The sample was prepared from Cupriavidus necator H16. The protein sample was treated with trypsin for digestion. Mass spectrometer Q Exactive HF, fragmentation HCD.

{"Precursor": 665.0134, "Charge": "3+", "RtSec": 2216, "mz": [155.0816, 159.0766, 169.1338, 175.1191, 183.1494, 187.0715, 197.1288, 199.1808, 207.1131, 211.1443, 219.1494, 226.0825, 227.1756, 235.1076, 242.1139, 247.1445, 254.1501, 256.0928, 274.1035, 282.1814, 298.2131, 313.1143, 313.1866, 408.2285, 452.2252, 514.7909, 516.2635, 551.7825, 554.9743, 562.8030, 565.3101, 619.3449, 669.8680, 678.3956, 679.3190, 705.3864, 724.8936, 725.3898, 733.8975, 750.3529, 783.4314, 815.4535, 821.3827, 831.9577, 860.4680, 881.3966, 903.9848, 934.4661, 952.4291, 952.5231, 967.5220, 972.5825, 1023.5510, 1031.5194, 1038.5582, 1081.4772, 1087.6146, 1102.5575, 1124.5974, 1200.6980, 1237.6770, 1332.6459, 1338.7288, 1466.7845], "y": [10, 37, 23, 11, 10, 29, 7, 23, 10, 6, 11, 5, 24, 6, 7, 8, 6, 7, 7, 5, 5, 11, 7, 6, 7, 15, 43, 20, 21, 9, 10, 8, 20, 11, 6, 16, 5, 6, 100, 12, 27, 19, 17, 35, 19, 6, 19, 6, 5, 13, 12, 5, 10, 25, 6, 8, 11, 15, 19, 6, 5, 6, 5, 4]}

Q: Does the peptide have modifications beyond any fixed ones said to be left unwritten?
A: Nope.

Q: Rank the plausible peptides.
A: DASGPVGATITAHHLLYNR
Certainty: 99%

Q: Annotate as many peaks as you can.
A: 733.90 (y13^2+), 159.08 (a2), 831.96 (y15^2+), 187.07 (b2), 783.43 (y14^2+), 227.18 (int. LL), 169.13 (int. PV-CO), 199.18 (int. LL-CO), 669.87 (y11^2+), 1124.60 (y9), 903.98 (y17^2+), 860.47 (y16^2+), 815.45 (y6), 705.39 (y12^2+), 313.11 (b4-H2O), 678.40 (y5), 175.12 (y1), 565.31 (y4), 155.08 (int. GP), 1023.55 (y8), 562.80 (y9^2+), 619.34 (y10^2+), 197.13 (int. PV), 242.11 (int. SGP), 256.09 (b3-H2O), 274.10 (b3), 452.23 (y3), 254.15 (int. GPV), 408.23 (y6^2+), 725.39 (y13-NH3^2+), 1237.68 (y10), 1338.73 (y11), 724.89 (y13-H2O^2+), 1466.78 (y13)

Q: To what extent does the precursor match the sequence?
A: By calculation the m/z is 665.0132, which means an error of +0.3 ppm.

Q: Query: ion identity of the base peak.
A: You are looking at y13^2+ at m/z 733.8975, which corresponds to the last 13 residues (GATITAHHLLYNR), charge 2+.

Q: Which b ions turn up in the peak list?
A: b2 and b3.

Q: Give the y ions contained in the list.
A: y1, y3, y4, y5, y6, y8, y9, y10, y11, y12, y13, y14, y15, y16 and y17.